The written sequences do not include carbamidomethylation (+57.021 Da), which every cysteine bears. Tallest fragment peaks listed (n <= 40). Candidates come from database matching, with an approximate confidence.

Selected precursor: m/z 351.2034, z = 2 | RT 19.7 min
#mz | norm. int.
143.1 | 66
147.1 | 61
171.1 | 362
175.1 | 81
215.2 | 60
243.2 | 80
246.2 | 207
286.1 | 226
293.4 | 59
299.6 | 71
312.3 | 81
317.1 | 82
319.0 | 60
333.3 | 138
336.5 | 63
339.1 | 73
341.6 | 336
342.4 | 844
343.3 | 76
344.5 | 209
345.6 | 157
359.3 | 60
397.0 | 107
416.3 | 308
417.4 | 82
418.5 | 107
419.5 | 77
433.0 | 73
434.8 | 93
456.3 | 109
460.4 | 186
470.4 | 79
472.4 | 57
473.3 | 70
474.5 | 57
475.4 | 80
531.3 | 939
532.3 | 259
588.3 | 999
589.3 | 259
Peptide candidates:
1) IGDGIAR (99%)
Mods: none; Formula: C29H52N10O10; Calculated mass: 700.3868 Da; Precursor mass error: +7.8 ppm; Share of listed intensity explained: 65%; Bonds covered: 6 of 6; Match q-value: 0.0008; Measured neutral mass: 700.392 Da; Order not fixed by the main ion series: none
Peak identities: y1 = 175.1 | y2 = 246.2 | y3 = 359.3 | y4 = 416.3 | y5 = 531.3 | y6 = 588.3 | b2 = 171.1 | b3 = 286.1 | b5 = 456.3 | a2 = 143.1 | precursor-H2O²⁺ = 342.4 | y4+i = 417.4 | y5+i = 532.3 | y6+i = 589.3

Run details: The biological source of the sample is Homo sapiens. Experimental condition: strain: Calu-3; material: lung epithelial cells. Enzyme used for proteolysis: trypsin. Measured on LTQ Orbitrap Velos (CID). Fragment tolerance: 0.5 m/z.